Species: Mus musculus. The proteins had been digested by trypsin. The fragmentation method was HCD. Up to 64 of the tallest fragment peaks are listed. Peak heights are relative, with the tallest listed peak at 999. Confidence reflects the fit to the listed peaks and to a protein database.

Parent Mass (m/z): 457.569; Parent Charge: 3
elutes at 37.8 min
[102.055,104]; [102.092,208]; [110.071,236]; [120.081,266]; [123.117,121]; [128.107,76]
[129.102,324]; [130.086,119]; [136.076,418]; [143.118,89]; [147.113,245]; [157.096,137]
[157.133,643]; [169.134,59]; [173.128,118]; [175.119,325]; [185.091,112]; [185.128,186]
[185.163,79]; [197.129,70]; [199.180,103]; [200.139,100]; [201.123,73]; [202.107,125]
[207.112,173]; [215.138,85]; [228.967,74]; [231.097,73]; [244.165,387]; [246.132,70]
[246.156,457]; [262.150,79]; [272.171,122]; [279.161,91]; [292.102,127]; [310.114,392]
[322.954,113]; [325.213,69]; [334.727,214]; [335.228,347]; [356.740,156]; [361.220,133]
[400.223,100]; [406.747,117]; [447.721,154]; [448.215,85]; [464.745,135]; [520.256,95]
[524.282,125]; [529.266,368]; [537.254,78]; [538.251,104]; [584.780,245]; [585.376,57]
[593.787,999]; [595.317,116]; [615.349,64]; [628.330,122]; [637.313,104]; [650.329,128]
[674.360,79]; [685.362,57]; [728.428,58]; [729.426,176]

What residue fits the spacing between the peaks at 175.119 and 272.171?
The match is proline (P): gap 97.052, residue mass 97.053.

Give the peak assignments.
102.055: imm(E) | 157.133: a2 | 175.119: y1 | 185.128: b2 | 272.171: y2 | 279.161: y4^2+ | 400.223: y6^2+ | 464.745: y7^2+ | 520.256: y8-18^2+ | 529.266: y8^2+ | 584.780: y9-18^2+ | 593.787: y9^2+ | 650.329: y10^2+

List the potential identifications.
ALEEELEERPR
Assignment confidence: 0.99
Could also be: none found
Probable co-eluting peptide: LYRPGSVAYVSR (3+), giving 262.150: y2 | 361.220: y3 | 524.282: y4 | 595.317: y5 | 674.360: b6